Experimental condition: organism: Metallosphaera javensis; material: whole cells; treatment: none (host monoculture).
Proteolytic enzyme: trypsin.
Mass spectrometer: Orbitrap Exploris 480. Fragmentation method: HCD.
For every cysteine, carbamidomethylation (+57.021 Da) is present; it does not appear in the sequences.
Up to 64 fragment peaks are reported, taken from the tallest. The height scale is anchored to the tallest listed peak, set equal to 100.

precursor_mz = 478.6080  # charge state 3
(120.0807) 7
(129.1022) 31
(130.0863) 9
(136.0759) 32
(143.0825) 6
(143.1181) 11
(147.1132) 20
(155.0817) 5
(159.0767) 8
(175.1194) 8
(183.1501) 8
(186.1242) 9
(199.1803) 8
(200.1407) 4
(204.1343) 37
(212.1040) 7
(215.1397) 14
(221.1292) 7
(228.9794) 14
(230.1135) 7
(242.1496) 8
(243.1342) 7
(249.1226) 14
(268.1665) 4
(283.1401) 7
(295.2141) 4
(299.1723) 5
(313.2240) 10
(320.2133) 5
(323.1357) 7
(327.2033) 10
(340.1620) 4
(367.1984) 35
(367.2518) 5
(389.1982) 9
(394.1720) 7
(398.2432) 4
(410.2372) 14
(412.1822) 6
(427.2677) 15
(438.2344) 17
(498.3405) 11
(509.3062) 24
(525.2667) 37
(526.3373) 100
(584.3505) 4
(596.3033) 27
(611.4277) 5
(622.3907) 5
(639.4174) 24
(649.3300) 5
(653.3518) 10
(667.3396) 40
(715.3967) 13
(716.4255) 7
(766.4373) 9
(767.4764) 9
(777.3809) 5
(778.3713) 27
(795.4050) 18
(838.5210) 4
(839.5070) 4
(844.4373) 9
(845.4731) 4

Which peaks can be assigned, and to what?
y1 +K	147.1132
y2 +G	204.1343
y3 +Y	367.1984
y4 +A	438.2344
y5 +S	525.2667
y6 +A	596.3033
y7 +A	667.3396
y8 +Q	795.4050
b2 +KA	200.1407
b3 +I	313.2240
b4 +N	427.2677
b5 +V	526.3373
b6 +L	639.4174
b6²⁺	320.2133
b7 +Q	767.4764
b8 +A	838.5210
y1-H2O	129.1022
y1-NH3	130.0863
y2-H2O	186.1242
y7-H2O	649.3300
y8-H2O	777.3809
y8-NH3	778.3713
y8-H2O²⁺	389.1982
b3-H2O	295.2141
b4-NH3	410.2372
b5-NH3	509.3062
b6-NH3	622.3907
a5	498.3405
a6	611.4277
AA internal	143.0825
AS internal	159.0767
AAS-H2O internal	212.1040
AAS internal	230.1135
LQ internal	242.1496
AIN internal	299.1723
INV internal	327.2033
AINV internal	398.2432
immonium Y	136.0759

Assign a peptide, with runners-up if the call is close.
KAINVLQAASAYGK (almost certain, 99%)

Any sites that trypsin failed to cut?
Yes; the enzyme missed 1, after K1.